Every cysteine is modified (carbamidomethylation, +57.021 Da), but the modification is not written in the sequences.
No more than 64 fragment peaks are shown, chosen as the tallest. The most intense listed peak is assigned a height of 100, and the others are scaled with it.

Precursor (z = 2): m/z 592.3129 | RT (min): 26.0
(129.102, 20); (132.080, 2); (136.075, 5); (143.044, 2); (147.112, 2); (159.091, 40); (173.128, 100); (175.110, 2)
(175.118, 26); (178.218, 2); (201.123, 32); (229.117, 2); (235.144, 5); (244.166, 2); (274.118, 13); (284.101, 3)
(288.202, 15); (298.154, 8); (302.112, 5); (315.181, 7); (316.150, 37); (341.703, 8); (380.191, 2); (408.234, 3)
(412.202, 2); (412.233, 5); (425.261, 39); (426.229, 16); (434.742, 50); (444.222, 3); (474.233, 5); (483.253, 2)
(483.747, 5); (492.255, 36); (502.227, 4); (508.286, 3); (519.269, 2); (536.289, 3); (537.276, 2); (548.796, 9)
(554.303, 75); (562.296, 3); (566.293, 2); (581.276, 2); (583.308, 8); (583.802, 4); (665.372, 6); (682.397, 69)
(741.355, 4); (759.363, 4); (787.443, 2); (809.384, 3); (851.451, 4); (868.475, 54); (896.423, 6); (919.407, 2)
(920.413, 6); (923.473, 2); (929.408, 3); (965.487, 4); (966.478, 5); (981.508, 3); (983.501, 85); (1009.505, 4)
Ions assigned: y1 +R at 175.118, y2 +I at 288.202, y3 +H at 425.261, y4 +E at 554.303, y5 +K at 682.397, y5++ at 341.703, y6 +W at 868.475, y6++ at 434.742, y7 +D at 983.501, y7++ at 492.255, y8++ +L at 548.796, b2 +SL at 201.123, b3 +D at 316.150, b4 +W at 502.227, b6 +KE at 759.363, b7 +H at 896.423, b8 +I at 1009.505, y3-NH3 at 408.234, y4-H2O at 536.289, y4-NH3 at 537.276, y5-NH3 at 665.372, y6-NH3 at 851.451, y6-NH3++ at 426.229, y7-H2O at 965.487, y7-NH3 at 966.478, y7-H2O++ at 483.253, b6-H2O at 741.355, a2 at 173.128, a4 at 474.233, a8 at 981.508, p-H2O++ at 583.308, p-NH3++ at 583.802, LD internal at 229.117, DW-CO internal at 274.118, DW internal at 302.112, WK internal at 315.181, EHI internal at 380.191, WKE internal at 444.222, KEHI internal at 508.286, imm. W at 159.091
ID: SLDWKEHIR [confident]
Modified residues: none
Theoretical neutral mass: 1182.6146 Da
Precursor mass error: -2.8 ppm
Explained intensity: 90%
Protein: DNA topoisomerase (ATP-hydrolyzing) (Fjoh_2473, A5FH12)
Neutral mass: 1182.611 Da
Residues the ladder does not order: none

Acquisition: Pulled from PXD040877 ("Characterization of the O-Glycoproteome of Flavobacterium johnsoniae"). The specimen is from Flavobacterium johnsoniae UW101. The sample: strain: UW101; extract: SDS-PAGE gel bands, trypsin digest. The digest was prepared with trypsin. The instrument used was Orbitrap Fusion Lumos.